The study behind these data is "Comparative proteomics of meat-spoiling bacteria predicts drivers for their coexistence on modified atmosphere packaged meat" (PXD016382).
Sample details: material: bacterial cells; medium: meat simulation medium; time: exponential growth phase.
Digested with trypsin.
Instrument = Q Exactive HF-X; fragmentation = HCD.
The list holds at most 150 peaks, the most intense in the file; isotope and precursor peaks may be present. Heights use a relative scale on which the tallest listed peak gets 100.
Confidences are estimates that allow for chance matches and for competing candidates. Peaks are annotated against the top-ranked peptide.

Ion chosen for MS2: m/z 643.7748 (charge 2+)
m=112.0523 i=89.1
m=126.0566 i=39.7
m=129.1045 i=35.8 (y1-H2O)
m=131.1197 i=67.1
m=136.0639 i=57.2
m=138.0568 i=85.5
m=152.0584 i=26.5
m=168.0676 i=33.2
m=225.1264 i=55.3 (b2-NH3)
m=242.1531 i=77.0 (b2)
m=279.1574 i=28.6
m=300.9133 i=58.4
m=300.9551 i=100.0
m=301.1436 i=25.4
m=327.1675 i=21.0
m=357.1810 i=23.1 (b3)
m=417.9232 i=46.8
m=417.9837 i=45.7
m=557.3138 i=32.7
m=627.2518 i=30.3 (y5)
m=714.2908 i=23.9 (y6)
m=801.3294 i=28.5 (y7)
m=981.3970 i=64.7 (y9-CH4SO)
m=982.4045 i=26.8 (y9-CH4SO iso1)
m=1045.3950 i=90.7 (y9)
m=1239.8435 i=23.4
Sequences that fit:
1) LQDESSDAM[Oxidation]M[Oxidation]K (0.90)
Modified residues: oxidation on M9 and oxidation on M10; Cleavages seen: 5 of 10; From protein: LXG domain-containing protein (RAK27_02910, A0AAW9JZ42); Position in protein: 123-133; Observed mass: 1285.535 Da